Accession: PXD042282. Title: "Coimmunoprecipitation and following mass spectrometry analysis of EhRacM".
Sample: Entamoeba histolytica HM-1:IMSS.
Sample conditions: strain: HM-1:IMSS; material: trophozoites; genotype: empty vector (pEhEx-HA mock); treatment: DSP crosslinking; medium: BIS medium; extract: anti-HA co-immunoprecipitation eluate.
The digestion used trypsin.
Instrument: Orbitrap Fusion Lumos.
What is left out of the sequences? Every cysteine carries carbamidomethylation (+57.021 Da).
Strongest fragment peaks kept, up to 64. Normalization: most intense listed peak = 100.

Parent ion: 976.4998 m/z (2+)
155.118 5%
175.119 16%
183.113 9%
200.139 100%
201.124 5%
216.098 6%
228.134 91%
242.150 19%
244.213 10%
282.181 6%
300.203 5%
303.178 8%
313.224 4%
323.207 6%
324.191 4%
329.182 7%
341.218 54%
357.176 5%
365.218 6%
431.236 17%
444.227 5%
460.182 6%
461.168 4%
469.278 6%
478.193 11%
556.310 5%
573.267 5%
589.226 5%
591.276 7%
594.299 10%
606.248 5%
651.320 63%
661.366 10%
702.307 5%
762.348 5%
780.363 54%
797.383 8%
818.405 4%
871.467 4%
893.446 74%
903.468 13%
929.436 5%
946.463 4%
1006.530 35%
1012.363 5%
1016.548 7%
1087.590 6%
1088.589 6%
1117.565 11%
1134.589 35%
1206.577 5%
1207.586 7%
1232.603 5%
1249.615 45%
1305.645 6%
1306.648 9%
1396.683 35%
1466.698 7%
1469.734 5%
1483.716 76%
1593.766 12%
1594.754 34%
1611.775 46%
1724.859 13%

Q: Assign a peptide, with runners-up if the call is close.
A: NLIQSFDQIIEGYQQR - 99%

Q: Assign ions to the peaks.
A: y1 at 175.119; a2 at 200.139; internal QS at 216.098; b2 at 228.134; internal IQ at 242.150; y2 at 303.178; a3 at 313.224; b3-H2O at 323.207; b3-NH3 at 324.191; internal IQS at 329.182; b3 at 341.218; internal DQI at 357.176; y3 at 431.236; b4 at 469.278; internal QSFD at 478.193; b5 at 556.310; y4 at 594.299; y5 at 651.320; y6-H2O at 762.348; y6 at 780.363; y13-H2O^2 at 797.383; b7 at 818.405; y7 at 893.446; b8-NH3 at 929.436; b8 at 946.463; y8 at 1006.530; y9-NH3 at 1117.565; y9 at 1134.589; y10 at 1249.615; y11 at 1396.683; y12-NH3 at 1466.698; y12 at 1483.716; y13-H2O at 1593.766; y13-NH3 at 1594.754; y13 at 1611.775; y14 at 1724.859

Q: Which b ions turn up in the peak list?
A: b2, b3, b4, b5, b7 and b8.

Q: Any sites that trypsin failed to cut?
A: Missed sites: 0.